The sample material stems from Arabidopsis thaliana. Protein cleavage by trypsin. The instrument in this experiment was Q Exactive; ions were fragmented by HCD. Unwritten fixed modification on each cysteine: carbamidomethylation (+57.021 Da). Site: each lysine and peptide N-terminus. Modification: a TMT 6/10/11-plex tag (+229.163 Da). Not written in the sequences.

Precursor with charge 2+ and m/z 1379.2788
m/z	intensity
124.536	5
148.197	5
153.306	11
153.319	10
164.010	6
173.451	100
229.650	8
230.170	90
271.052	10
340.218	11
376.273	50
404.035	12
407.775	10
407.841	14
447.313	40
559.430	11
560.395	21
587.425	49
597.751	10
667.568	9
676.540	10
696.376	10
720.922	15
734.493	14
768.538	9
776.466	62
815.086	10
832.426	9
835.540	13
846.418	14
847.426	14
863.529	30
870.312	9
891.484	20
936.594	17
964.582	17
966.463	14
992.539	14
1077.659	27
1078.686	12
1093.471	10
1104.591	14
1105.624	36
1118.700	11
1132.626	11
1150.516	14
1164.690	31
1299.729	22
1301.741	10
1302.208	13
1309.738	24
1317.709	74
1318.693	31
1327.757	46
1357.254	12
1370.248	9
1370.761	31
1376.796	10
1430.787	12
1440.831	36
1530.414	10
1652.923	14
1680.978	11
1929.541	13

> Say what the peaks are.
376.273 is y1 +K; 447.313 is y2 +A; 560.395 is y3 +L; 776.466 is y5 +SE; 891.484 is y6 +D; 992.539 is y7 +T; 1105.624 is y8 +L; 1317.709 is y10 +PD; 1430.787 is y11 +L; 587.425 is b1 +K; 734.493 is b2 +F; 863.529 is b3 +E; 964.582 is b4 +T; 1077.659 is b5 +L; 1164.690 is b6 +S; 1327.757 is b7 +Y; 1440.831 is b8 +L; 1652.923 is b10 +PD; 832.426 is y13-NH3²⁺; 1309.738 is b7-H2O; 559.430 is a1; 835.540 is a3; 1370.761 is p-NH3²⁺; 230.170 is cleaved tag

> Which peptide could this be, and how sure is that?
{"KFETLSYLPDLTDSELAK": 0.99}